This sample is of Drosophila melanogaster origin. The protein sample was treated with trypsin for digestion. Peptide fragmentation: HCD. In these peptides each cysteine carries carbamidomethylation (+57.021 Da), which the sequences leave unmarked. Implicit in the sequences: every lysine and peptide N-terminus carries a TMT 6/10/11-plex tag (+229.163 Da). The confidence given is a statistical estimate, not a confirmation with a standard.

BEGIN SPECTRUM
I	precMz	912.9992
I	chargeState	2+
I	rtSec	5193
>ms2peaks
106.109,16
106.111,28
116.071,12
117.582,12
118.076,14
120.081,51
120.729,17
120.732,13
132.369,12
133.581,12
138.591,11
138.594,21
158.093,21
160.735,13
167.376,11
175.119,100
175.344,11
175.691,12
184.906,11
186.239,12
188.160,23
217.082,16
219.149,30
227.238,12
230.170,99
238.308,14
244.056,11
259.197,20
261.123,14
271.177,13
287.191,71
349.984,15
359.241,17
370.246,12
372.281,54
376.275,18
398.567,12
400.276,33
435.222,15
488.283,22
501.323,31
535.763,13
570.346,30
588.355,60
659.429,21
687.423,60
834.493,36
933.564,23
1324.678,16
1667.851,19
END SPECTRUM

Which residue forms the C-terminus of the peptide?
The residue is arginine (R).

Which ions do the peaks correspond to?
| m/z | ion |
|---|---|
| 175.119 | y1 |
| 230.170 | tag ion |
| 287.191 | b1 |
| 588.355 | b4 |
| 687.423 | b5 |
| 372.281 | a2 |
| 120.081 | immonium F |
| 834.493 | b6 |
| 400.276 | b2 |
| 501.323 | b3 |
| 570.346 | b4-18 |
| 933.564 | b7 |
| 488.283 | y4 |
| 659.429 | a5 |
| 158.093 | y1-17 |
| 259.197 | a1 |
| 359.241 | y3 |
| 1324.678 | y12 |
| 217.082 | internal-SE |
| 435.222 | internal-TSVF |
| 271.177 | y2-17 |

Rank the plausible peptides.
{"GLTSVFVTSSEEALR": 0.99}

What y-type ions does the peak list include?
y1, y3, y4 and y12.

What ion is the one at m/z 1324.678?
The peak at m/z 1324.678 belongs to y12, i.e. the last 12 residues (SVFVTSSEEALR), charge 1+.

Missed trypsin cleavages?
No missed sites.

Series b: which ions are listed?
b1, b2, b3, b4, b5, b6 and b7.